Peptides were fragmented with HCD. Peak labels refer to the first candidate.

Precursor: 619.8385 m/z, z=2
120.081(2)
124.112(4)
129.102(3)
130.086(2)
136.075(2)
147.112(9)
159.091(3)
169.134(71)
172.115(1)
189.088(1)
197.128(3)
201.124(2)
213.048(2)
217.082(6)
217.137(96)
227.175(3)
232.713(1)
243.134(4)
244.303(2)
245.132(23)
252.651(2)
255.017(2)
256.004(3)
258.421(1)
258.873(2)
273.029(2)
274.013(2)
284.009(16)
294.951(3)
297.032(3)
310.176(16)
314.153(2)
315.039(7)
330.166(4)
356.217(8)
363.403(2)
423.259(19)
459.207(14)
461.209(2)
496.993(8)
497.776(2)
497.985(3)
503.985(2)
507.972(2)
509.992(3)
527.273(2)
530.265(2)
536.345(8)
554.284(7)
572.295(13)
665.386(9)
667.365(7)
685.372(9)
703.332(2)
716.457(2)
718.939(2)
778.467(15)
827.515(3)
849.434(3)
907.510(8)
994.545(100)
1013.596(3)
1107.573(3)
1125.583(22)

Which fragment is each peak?
m/z 129.102: y1-H2O
m/z 130.086: y1-NH3
m/z 136.075: imm Y
m/z 147.112: y1
m/z 189.088: SE-CO internal
m/z 217.082: SE internal
m/z 217.137: a2
m/z 227.175: IL internal
m/z 243.134: EL internal
m/z 245.132: b2
m/z 310.176: y2
m/z 314.153: b3-H2O
m/z 330.166: SEL internal
m/z 356.217: LEI internal
m/z 423.259: y3
m/z 459.207: SELE internal
m/z 461.209: b4
m/z 497.776: y8^2
m/z 536.345: y4
m/z 665.386: y5
m/z 703.332: b6
m/z 778.467: y6
m/z 907.510: y7
m/z 994.545: y8
m/z 1107.573: y9-H2O
m/z 1125.583: y9

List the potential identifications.
IMSELEILYK
Probability: 0.99

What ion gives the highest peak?
The peak at m/z 994.545 is the ion y8, which here means the last 8 residues (SELEILYK), charge 1+.